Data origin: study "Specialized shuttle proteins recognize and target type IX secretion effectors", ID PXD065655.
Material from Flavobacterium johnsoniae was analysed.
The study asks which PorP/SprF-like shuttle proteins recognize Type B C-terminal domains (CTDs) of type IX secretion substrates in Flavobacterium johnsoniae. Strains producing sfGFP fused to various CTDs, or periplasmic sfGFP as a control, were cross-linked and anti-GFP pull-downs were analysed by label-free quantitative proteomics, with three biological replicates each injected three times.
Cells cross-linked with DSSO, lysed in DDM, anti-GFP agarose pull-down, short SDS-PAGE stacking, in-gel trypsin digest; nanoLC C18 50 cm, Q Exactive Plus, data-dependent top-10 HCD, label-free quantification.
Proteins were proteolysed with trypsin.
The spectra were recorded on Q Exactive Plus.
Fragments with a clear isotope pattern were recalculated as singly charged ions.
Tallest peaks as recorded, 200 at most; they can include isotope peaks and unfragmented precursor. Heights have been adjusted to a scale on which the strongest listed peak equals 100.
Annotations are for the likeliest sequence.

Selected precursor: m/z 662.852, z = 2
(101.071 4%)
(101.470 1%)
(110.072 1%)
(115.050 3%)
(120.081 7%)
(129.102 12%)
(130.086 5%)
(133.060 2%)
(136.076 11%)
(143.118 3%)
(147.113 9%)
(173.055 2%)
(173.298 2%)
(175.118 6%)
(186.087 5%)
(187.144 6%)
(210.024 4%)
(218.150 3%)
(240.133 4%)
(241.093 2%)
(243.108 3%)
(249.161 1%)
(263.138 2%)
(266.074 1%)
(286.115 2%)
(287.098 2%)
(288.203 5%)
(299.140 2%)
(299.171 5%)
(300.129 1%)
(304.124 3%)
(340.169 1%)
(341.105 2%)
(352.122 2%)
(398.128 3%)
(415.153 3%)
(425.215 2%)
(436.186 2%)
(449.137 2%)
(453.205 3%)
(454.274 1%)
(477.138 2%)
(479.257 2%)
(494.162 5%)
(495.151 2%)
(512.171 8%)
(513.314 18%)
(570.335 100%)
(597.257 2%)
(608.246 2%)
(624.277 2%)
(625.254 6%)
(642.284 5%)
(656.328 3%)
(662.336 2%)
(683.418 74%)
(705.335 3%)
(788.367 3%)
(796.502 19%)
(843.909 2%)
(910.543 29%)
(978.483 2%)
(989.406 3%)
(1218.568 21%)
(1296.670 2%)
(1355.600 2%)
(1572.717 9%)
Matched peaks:
- 175.12: y1
- 288.20: y2
- 513.31: y4
- 570.34: y5
- 683.42: y6
- 796.50: y7
- 910.54: y8
- 173.06: b2
- 287.10: b4
- 415.15: b5
- 642.28: b7
- 398.13: b5-NH3
- 512.17: b6-NH3
- 624.28: b7-H2O
- 625.25: b7-NH3
- 115.05: internal-GG
- 186.09: internal-GQ
- 243.11: internal-QN
- 300.13: internal-GQN
- 101.07: imm. Q
Proposed peptide: GDGGQNLIGPQLR
Confidence: 0.99
Alternatives: none close
PTMs: none | Calculated mass: 1323.6895 Da | Explained intensity: 64% | Observed mass: 1323.689 Da | Stretches of unproven order: G1-D2, P10-Q11